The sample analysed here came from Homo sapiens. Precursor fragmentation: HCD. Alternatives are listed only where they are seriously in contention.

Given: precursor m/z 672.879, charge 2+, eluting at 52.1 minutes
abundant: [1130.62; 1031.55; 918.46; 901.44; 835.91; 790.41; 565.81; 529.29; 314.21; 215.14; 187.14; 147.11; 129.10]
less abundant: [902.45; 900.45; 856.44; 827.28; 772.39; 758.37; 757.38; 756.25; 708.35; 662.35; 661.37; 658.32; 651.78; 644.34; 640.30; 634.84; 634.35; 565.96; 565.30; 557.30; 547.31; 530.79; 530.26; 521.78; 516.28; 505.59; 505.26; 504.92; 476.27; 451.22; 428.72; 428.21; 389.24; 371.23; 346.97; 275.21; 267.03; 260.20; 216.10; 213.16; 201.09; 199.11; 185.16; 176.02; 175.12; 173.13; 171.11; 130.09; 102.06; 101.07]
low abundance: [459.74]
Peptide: TIVLQEGNSQKK
Reliability: confident
Modified residues: none
Chemical formula: C57H101N17O20
Share of listed intensity explained: 56%
Backbone bonds with an ion: 7 of 11
Protein: Kinetochore protein Nuf2 (NUF2, Q9BZD4)
Precursor neutral mass: 1343.743 Da
Annotation: 101.07 = immonium Q; 102.06 = immonium E; 129.10 = y1-H2O+; 130.09 = y1-NH3+; 147.11 = y1+; 185.16 = internal IV-CO; 187.14 = a2+; 213.16 = internal IV; 215.14 = b2+; 216.10 = internal SQ; 275.21 = y2+; 314.21 = b3+; 428.21 = internal LQEG; 451.22 = y8-NH3++; 459.74 = y8++; 516.28 = y9++; 557.30 = y10-NH3++; 565.81 = y10++; 644.34 = y6-NH3+; 661.37 = y6+; 790.41 = y7+; 900.45 = y8-H2O+; 901.44 = y8-NH3+; 918.46 = y8+; 1031.55 = y9+; 1130.62 = y10+